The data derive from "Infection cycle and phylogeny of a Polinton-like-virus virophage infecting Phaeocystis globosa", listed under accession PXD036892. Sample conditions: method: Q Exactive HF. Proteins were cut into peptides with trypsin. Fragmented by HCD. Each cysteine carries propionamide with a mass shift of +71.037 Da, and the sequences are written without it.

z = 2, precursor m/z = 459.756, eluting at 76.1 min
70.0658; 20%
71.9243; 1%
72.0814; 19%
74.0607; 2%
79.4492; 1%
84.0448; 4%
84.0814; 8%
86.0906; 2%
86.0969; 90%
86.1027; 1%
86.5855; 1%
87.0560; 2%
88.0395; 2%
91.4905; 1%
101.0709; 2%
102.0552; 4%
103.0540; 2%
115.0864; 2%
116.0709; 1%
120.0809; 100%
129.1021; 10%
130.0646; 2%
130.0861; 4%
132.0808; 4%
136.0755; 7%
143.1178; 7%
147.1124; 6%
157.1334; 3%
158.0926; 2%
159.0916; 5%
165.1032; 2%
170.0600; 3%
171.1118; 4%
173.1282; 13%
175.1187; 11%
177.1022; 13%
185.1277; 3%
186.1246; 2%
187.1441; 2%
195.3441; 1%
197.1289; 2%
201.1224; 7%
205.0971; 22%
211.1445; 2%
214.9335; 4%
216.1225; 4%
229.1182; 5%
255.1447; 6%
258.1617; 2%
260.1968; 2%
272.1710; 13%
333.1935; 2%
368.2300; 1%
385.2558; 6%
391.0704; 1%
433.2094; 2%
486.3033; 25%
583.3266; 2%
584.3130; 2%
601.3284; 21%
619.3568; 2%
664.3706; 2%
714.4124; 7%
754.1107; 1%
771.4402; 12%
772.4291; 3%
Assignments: y1+ +R (175.1187), y2+ +P (272.1710), y3+ +L (385.2558), y4+ +T (486.3033), y5+ +D (601.3284), y6+ +L (714.4124), y7+ +G (771.4402), b2+ +FG (205.0971), b4+ +LD (433.2094), y1-NH3+ (158.0926), y2-NH3+ (255.1447), y3-NH3+ (368.2300), y5-H2O+ (583.3266), a2+ (177.1022), int(GL-CO) (143.1178), int(GL) (171.1118), int(LD-CO) (201.1224), int(LP) (211.1445), int(LD) (229.1182), imm(P) (70.0658), imm(T) (74.0607), imm(L/I) (86.0969), imm(D) (88.0395), imm(F) (120.0809)
Interpretation: FGLDTLPR
Confidence in the match: high
Close rivals: none
Mods: none
Calculated monoisotopic mass: 917.4971 Da
Intensity explained: 72%
Stretches of unproven order: none